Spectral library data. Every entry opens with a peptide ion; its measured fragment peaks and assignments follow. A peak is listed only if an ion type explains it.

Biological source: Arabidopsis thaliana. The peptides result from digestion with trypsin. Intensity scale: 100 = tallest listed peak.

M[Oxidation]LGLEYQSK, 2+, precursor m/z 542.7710
147.112 7 y1
197.127 4 b2-CH4SO
233.131 77 a2
254.150 4 b3-CH4SO
261.127 36 b2
292.127 8 int YQ
300.154 9 int GLE
318.147 8 b3
344.191 6 y3-H2O
345.176 17 y3-NH3
362.203 5 y3
510.769 6 precursor-CH4SO^2
525.264 26 y4
654.313 37 y5
767.391 18 y6
824.413 100 y7
937.500 14 y8
Confidence: near certain

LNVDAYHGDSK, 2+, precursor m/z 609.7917
147.112 14 y1
200.141 13 a2
211.108 15 b2-NH3
228.135 73 b2
234.145 28 y2
406.197 17 y4
496.228 22 y9^2
543.252 45 y5
600.789 12 precursor-H2O^2
706.312 15 y6
777.351 27 y7
892.384 100 y8
991.448 63 y9
1105.491 15 y10
Confidence: near certain